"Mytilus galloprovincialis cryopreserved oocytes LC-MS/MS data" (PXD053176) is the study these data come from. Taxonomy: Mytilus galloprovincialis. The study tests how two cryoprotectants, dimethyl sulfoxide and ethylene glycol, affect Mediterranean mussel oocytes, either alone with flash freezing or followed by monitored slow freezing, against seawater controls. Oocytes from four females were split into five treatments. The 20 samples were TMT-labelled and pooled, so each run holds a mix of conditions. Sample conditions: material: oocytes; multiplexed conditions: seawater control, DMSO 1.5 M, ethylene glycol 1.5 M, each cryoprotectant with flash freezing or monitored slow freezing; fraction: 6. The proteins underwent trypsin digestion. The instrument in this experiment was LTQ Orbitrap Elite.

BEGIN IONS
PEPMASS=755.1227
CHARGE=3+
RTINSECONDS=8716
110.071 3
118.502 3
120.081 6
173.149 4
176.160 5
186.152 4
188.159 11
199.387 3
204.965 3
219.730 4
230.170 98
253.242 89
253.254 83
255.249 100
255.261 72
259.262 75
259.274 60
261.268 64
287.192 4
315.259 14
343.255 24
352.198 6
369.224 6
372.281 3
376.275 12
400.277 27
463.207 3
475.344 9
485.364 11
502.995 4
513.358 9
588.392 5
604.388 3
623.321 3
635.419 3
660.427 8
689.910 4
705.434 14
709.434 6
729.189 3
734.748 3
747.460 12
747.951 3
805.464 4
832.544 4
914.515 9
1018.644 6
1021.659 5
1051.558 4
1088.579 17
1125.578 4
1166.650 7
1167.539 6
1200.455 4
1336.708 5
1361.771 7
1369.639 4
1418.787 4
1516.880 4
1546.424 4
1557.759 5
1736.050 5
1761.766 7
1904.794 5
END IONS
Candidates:
1. [TMT6plex]-LGIFSPEDIK[TMT6plex]TEVK[TMT6plex]	99%
Chemical formula: C96[13C]12H178N19[15N]3O29
Monoisotopic mass: 2262.3444 Da
Precursor mass error: +0.8 ppm
Precursor neutral mass: 2262.346 Da
Order not shown by the fragments: P6-D8, I9-K10
Assigned peaks:
120.081  imm(F)
230.170  tag ion
315.259  a1
343.255  b1
372.281  a2
376.275  y1
400.277  b2
475.344  y2
485.364  a3
513.358  b3
588.392  y6^2
604.388  y3
660.427  b4
705.434  y4
747.460  b5
1088.579  b8
1516.880  y9